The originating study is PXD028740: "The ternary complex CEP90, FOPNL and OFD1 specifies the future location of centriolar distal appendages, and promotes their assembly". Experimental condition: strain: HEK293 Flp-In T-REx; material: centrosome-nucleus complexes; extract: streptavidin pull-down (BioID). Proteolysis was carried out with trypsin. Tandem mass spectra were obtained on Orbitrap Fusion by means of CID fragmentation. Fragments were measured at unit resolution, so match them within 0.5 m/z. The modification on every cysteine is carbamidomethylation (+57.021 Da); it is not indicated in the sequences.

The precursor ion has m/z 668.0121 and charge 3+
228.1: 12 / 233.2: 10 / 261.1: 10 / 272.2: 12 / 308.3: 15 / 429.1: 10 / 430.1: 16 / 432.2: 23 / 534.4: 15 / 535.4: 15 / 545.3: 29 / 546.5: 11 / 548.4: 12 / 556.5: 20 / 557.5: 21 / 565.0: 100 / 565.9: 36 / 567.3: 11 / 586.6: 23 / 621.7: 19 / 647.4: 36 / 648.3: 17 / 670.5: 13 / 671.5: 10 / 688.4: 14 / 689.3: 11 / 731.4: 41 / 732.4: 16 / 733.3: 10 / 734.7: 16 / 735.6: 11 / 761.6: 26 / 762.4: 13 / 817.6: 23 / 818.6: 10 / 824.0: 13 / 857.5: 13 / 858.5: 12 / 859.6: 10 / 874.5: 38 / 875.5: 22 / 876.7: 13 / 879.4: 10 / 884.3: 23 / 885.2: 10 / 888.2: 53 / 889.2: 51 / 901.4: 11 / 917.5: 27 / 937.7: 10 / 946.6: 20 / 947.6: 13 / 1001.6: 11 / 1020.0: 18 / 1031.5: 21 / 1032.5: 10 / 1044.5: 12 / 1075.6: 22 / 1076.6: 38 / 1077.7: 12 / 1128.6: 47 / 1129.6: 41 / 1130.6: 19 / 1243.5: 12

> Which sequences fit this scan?
1. LNPPLPEIPNGEWLCPR, probability 99%

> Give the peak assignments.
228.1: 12 b2 / 233.2: 10 ? / 261.1: 10 ? / 272.2: 12 y2 / 308.3: 15 ? / 429.1: 10 ? / 430.1: 16 ? / 432.2: 23 y3 / 534.4: 15 b10-H2O²⁺ / 535.4: 15 ? / 545.3: 29 y4 / 546.5: 11 y4 13C / 548.4: 12 ? / 556.5: 20 ? / 557.5: 21 ? / 565.0: 100 y9²⁺ / 565.9: 36 ? / 567.3: 11 ? / 586.6: 23 ? / 621.7: 19 y10²⁺ / 647.4: 36 ? / 648.3: 17 ? / 670.5: 13 ? / 671.5: 10 ? / 688.4: 14 ? / 689.3: 11 ? / 731.4: 41 y5 / 732.4: 16 y5 13C / 733.3: 10 ? / 734.7: 16 y12²⁺ / 735.6: 11 ? / 761.6: 26 b7 / 762.4: 13 b7 13C / 817.6: 23 ? / 818.6: 10 ? / 824.0: 13 ? / 857.5: 13 ? / 858.5: 12 ? / 859.6: 10 ? / 874.5: 38 b8 / 875.5: 22 b8 13C / 876.7: 13 ? / 879.4: 10 ? / 884.3: 23 ? / 885.2: 10 ? / 888.2: 53 y15²⁺ / 889.2: 51 ? / 901.4: 11 ? / 917.5: 27 y7 / 937.7: 10 ? / 946.6: 20 ? / 947.6: 13 ? / 1001.6: 11 ? / 1020.0: 18 ? / 1031.5: 21 y8 / 1032.5: 10 y8 13C / 1044.5: 12 ? / 1075.6: 22 ? / 1076.6: 38 ? / 1077.7: 12 ? / 1128.6: 47 y9 / 1129.6: 41 y9 13C / 1130.6: 19 ? / 1243.5: 12 ?

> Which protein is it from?
Chromodomain-helicase-DNA-binding protein 5 (CHD5, Q8TDI0), residues 443 to 459 (shared; other genes: 1).